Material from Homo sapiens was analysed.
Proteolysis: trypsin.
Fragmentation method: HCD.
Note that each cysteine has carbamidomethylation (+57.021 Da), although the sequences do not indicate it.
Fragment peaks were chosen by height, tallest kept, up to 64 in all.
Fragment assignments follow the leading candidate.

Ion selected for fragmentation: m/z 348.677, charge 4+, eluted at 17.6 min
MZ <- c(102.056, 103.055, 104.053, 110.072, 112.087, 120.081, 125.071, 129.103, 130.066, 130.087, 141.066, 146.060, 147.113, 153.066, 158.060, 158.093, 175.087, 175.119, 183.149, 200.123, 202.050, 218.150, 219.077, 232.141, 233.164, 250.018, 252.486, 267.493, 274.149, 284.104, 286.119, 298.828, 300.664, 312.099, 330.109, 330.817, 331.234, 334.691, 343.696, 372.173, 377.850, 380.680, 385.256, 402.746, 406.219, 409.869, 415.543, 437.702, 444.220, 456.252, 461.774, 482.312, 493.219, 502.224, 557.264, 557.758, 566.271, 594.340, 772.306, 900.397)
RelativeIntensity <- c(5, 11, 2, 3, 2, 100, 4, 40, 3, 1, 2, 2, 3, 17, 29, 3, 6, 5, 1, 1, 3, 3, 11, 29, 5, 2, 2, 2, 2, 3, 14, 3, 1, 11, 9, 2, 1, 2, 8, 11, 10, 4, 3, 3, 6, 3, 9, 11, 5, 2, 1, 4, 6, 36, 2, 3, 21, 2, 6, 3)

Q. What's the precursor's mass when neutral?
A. Neutral mass = 4 × (m/z − 1.00728) = 1390.679 Da.

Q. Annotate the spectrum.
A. 175.12: y1, 232.14: y2, 444.22: y4, 300.66: y5 2+, 380.68: y6 2+, 437.70: y7 2+, 502.22: y8 2+, 566.27: y9 2+, 377.85: y9 3+, 415.54: y10 3+, 158.09: y1-NH3, 493.22: y8-H2O 2+, 557.26: y9-H2O 2+, 557.76: y9-NH3 2+, 233.16: a2, 102.06: imm(E), 112.09: imm(R-NH3), 120.08: imm(F)

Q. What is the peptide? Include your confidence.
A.
- FLKENCRPDGR, 99%

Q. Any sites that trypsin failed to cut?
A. 1 left uncut: after K3.

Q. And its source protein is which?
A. Exosome complex component RRP43 (EXOSC8, Q96B26), residues 17 to 27.

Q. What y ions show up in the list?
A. y1, y2, y4, y5, y6, y7, y8, y9 and y10.

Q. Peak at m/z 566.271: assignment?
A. Ion y9 2+ is the peak at m/z 566.271: the last 9 residues (KENCRPDGR), charge 2+.